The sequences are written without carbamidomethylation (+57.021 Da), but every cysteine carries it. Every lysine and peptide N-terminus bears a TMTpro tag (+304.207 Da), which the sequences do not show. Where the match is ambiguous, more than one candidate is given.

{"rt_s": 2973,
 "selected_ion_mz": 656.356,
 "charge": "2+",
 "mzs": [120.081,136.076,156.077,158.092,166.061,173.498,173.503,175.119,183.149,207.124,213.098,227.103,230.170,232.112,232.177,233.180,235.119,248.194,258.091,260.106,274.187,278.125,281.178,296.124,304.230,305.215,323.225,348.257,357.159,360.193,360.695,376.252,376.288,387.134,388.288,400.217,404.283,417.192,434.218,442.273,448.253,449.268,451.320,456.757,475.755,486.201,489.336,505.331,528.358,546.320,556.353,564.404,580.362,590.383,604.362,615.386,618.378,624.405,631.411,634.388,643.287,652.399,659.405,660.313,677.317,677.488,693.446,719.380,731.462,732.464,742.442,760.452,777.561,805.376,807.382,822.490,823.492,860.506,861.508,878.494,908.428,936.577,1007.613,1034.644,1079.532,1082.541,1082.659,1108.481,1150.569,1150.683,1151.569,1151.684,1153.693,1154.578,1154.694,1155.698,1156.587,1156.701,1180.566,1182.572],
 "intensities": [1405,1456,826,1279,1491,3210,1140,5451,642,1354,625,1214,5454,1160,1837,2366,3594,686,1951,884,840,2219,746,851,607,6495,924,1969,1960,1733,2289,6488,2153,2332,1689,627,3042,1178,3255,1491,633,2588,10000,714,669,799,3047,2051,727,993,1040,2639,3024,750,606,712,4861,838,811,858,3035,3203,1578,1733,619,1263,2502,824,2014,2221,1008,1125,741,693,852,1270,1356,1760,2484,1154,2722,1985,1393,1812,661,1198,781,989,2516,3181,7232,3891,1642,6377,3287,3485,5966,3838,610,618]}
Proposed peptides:
1. VTFPECVR	secure, 99%
Chemical formula: C52[13C]7H95N13[15N]2O16S
Calculated mass: 1310.6977 Da
Explained intensity: 20%
Bonds covered: 6 of 7
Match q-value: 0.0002
Precursor neutral mass: 1310.697 Da
Stretches of unproven order: P4-E5
Marked peaks: imm. F = 120.081, y1-NH3 = 158.092, y1 = 175.119, y2 = 274.187, intact tag = 305.215, a1 = 376.288, b1 = 404.283, y3-NH3 = 417.192, y3 = 434.218, b2 = 505.331, a3 = 624.405, b3-H2O = 634.388, y5-NH3 = 643.287, b3 = 652.399, y5 = 660.313, y6 = 807.382, b5 = 878.494, y7 = 908.428

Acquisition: The analysed material came from Rattus norvegicus. Conditions of this sample: material: whole brain. Proteins were digested with trypsin. Measured on Orbitrap Fusion (HCD).